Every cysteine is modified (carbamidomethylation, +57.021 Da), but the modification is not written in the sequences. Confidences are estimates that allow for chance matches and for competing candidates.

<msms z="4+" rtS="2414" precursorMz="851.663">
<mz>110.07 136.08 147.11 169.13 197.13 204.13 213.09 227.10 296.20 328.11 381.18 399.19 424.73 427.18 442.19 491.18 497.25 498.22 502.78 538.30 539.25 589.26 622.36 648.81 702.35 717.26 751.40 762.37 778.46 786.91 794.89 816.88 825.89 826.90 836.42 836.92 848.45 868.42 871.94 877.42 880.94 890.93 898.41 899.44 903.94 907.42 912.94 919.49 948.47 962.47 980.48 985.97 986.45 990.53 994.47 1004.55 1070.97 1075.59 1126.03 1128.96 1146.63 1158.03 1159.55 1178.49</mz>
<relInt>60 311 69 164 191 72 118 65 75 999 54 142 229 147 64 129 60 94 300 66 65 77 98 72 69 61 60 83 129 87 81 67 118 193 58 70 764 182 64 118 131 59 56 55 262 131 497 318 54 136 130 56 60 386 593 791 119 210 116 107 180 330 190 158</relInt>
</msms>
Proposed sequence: RQPDM[+15.9949]VM[+15.9949]VAVHLNETAYPDDVAAPESQFIK - near certain
Elemental formula: C148H231N39O49S2
Calculated mass: 3402.6224 Da
Backbone bonds with an ion: 15 of 29
Fragment matches: 328.11 [internal PDD]; 848.45 [y7]; 994.47 [b17(2+)]; 912.94 [b16(2+)]; 990.53 [y9]; 1158.03 [b20(2+)]; 919.49 [y8]; 136.08 [imm Y]; 903.94 [b16-H2O(2+)]; 424.73 [y7(2+)]; 826.90 [b14(2+)]; 868.42 [b15-H2O(2+)]; 427.18 [internal PDDV]; 491.18 [internal YPDD]; 213.09 [internal PD]; 877.42 [b15(2+)]; 622.36 [y5]; 498.22 [internal PDDVA]; 762.37 [b13(2+)]; 589.26 [internal PESQF]; 204.13 [y3(2+)]; 648.81 [b11(2+)]; 702.35 [internal PESQFI]; 147.11 [y1]; 227.10 [internal PE]; 442.19 [internal PESQ]; 751.40 [y6]; 497.25 [b4]; 110.07 [imm H]; 985.97 [b17-NH3(2+)]

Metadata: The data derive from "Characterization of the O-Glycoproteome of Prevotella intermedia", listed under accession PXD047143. Species sampled: Prevotella intermedia ATCC 25611 = DSM 20706. Recorded for this sample: strain: ATCC 25611. Proteolytic enzyme: trypsin. Measured on Orbitrap Fusion Lumos.